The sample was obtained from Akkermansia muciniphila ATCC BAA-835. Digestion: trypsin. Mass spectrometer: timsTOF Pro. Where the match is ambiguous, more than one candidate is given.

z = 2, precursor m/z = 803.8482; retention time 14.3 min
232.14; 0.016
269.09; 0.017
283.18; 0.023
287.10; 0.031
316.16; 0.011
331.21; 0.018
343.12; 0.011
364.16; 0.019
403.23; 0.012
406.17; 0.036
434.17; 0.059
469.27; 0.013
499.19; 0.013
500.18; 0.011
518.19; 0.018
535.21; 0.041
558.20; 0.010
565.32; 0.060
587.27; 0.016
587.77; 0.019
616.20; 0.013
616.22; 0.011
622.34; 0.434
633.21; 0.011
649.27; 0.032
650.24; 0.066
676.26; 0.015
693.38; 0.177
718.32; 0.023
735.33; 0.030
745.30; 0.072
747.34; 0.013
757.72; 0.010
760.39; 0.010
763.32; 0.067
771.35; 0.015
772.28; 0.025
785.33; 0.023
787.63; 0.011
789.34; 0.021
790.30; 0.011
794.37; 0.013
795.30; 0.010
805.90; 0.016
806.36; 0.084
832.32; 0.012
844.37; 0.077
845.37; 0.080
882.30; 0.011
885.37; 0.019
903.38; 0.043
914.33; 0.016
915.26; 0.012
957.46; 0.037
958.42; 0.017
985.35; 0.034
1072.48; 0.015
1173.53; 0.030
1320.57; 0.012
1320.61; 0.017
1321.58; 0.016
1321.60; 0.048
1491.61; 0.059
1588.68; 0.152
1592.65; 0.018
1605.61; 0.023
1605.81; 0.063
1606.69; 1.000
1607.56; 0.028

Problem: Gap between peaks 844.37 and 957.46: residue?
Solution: Gap of 113.09 observed, consistent with residue mass 113.08 for leucine or isoleucine (L/I).

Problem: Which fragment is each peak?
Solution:
y2 232.14
y3 331.21
y5 565.32
y6 622.34
y7 693.38
y8 844.37
y9 957.46
y10 1072.48
y11 1173.53
y11++ 587.27
y12 1320.61
y13++ 718.32
b3 287.10
b4 434.17
b5 535.21
b6 650.24
b7 763.32
b8 914.33
b9 985.35
b3-H2O 269.09
b5-NH3 518.19
b6-NH3 633.21
b7-H2O 745.30
a4 406.17
a7 735.33
p 1606.69
y8 iso1 845.37

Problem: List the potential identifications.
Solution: NGDFTDLC(+47.98)AGPHVGR
Assignment confidence: 90%
Not ruled out: none

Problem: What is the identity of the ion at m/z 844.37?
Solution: The ion y8 accounts for m/z 844.37: the last 8 residues (CAGPHVGR), charge 1+.

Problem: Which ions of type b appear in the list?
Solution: b3, b4, b5, b6, b7, b8 and b9.

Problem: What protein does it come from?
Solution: Threonine--tRNA ligase (thrS, B2UMJ4), residues 135 to 149.